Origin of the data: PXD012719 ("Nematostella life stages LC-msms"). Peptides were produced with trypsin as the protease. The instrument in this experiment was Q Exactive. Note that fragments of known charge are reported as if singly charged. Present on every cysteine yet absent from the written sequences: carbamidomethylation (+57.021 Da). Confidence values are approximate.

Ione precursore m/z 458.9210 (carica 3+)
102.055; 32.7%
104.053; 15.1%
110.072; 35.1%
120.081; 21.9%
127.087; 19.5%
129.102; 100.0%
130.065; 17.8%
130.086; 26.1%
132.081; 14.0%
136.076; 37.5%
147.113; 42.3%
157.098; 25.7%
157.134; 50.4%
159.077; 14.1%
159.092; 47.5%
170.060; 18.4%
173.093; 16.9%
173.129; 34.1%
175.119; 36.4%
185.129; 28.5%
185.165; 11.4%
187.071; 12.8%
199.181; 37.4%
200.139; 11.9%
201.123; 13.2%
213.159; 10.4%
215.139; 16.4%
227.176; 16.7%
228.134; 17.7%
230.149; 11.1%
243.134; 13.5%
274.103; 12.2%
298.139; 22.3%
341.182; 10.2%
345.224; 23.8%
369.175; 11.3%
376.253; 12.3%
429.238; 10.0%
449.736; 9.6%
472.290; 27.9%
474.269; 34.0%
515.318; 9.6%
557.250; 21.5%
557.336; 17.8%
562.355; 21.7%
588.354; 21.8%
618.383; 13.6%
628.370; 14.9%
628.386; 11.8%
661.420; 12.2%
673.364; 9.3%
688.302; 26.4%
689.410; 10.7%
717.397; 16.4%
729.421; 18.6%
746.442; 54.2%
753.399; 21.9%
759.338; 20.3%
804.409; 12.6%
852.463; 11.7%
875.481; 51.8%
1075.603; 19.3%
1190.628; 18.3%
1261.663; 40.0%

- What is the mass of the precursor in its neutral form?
  1373.741 Da = 3 × (m/z − 1.00728).

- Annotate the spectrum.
  147.11 y1; 376.25 y3; 618.38 y5; 746.44 y7; 875.48 y8; 1075.60 y10; 1190.63 y11; 1261.66 y12; 185.13 b2; 129.10 y1-H2O; 130.09 y1-NH3; 729.42 y7-NH3; 429.24 y8-H2O²⁺; 369.18 b4-H2O; 157.13 a2; 274.10 int. ADS; 102.06 immonium E

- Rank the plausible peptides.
  IADSIEGALETKK (confidence 99%)